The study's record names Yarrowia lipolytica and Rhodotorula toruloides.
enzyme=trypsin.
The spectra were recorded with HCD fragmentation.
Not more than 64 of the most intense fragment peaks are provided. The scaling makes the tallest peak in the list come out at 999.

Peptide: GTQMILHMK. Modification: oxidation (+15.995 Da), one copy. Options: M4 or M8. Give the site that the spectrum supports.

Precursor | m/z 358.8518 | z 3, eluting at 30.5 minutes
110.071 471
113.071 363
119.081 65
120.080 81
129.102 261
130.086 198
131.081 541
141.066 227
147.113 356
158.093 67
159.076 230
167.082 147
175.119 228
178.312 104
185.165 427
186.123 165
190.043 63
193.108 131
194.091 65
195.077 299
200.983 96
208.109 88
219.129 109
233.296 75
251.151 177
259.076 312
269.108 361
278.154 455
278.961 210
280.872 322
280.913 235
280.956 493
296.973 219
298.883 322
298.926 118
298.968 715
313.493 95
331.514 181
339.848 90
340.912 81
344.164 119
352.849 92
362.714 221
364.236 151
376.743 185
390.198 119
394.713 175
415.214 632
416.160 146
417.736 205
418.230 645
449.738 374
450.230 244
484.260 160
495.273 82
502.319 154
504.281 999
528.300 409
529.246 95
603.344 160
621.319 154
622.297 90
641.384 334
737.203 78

The modification resides on M4; written in full, GTQM[+15.9949]ILHMK. y2 at 278.154, y3 at 415.214 and y4 at 528.300 can be explained by M4 but not by M8.

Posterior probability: 99%
Annotation: 147.113: y1 +K, 278.154: y2 +M, 415.214: y3 +H, 208.109: y3++, 528.300: y4 +L, 641.384: y5 +I, 394.713: y6++ +M[+15.9949], 339.848: y8+++ +TQ, 159.076: b2 +GT, 129.102: y1-H2O, 130.086: y1-NH3, 362.714: y6-CH4SO++, 450.230: y7-NH3++, 141.066: b2-H2O, 416.160: b4-H2O, 529.246: b5-H2O, 390.198: b7-H2O++, 131.081: a2, 352.849: parent-H2O+++, 364.236: internal ILH, 495.273: internal ILHM, 110.071: immonium H